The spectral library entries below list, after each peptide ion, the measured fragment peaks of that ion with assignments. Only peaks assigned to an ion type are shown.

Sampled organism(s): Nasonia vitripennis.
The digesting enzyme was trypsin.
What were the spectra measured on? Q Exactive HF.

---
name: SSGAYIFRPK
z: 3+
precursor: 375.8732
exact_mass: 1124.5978
peaks:
- [84.081, 15, "K-NH3 immonium"]
- [86.097, 58, "L/I immonium"]
- [101.071, 14, "int. GA-CO"]
- [120.081, 30, "F immonium"]
- [129.066, 27, "int. GA"]
- [129.102, 25, "y1-H2O"]
- [130.087, 9, "y1-NH3"]
- [136.076, 100, "Y immonium"]
- [145.061, 11, "int. SG"]
- [147.076, 53, "a2"]
- [147.113, 19, "y1"]
- [157.061, 6, "b2-H2O"]
- [175.071, 21, "b2"]
- [216.098, 11, "int. SGA"]
- [244.166, 18, "y2"]
- [292.128, 19, "int. GAY"]
- [304.177, 6, "int. FR"]
- [400.266, 12, "y3"]
- [412.245, 12, "y6 2+"]
- [476.272, 7, "y8 2+"]
- [547.335, 84, "y4"]
- [660.418, 51, "y5"]
- [823.481, 24, "y6"]
Probability correct: 0.99

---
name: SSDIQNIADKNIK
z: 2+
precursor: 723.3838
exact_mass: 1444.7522
peaks:
- [129.102, 100, "y1-H2O"]
- [130.086, 20, "y1-NH3"]
- [147.113, 39, "y1"]
- [272.085, 18, "b3-H2O"]
- [290.097, 55, "b3"]
- [502.334, 19, "y4"]
- [688.398, 31, "y6"]
- [801.481, 12, "y7"]
- [812.371, 17, "b8-NH3"]
- [915.530, 30, "y8"]
- [1043.580, 18, "y9"]
Probability correct: 0.99